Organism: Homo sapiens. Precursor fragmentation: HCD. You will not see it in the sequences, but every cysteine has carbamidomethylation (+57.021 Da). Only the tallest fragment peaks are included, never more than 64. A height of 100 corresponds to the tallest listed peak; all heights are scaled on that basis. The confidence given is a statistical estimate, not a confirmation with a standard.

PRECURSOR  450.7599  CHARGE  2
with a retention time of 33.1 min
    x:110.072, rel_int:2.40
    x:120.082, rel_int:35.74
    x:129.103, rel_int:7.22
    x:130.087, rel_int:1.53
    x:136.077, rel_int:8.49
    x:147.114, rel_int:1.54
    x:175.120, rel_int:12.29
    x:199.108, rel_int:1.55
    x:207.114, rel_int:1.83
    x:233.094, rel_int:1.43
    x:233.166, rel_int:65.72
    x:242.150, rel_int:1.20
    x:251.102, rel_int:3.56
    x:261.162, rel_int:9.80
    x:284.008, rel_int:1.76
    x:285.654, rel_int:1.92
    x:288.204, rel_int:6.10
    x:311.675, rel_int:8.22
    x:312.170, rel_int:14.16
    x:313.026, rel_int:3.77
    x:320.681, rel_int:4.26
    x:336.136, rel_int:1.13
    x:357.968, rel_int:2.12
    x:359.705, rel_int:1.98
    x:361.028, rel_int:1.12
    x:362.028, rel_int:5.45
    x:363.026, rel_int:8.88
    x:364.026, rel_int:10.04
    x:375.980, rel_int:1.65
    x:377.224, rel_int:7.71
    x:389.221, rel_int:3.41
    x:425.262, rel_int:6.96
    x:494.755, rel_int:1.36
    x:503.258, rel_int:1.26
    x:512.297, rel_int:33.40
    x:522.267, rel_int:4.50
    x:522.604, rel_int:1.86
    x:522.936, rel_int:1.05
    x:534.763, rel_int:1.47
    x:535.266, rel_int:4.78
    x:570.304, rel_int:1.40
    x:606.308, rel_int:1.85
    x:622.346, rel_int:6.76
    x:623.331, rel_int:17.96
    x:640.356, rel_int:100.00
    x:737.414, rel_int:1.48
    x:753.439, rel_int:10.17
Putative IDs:
* FIQSHLR 0.50
* FIQSHIR 0.50
These differ only by I and L, which have the same mass.
Marked peaks (first sequence): [(110.07, "immonium H"), (120.08, "immonium F"), (175.12, "y1+"), (233.17, "a2+"), (242.15, "internal-IQ"), (261.16, "b2+"), (288.20, "y2+"), (311.68, "y5-H2O++"), (312.17, "y5-NH3++"), (320.68, "y5++"), (377.22, "y6++"), (389.22, "b3+"), (425.26, "y3+"), (512.30, "y4+"), (622.35, "y5-H2O+"), (623.33, "y5-NH3+"), (640.36, "y5+"), (753.44, "y6+")]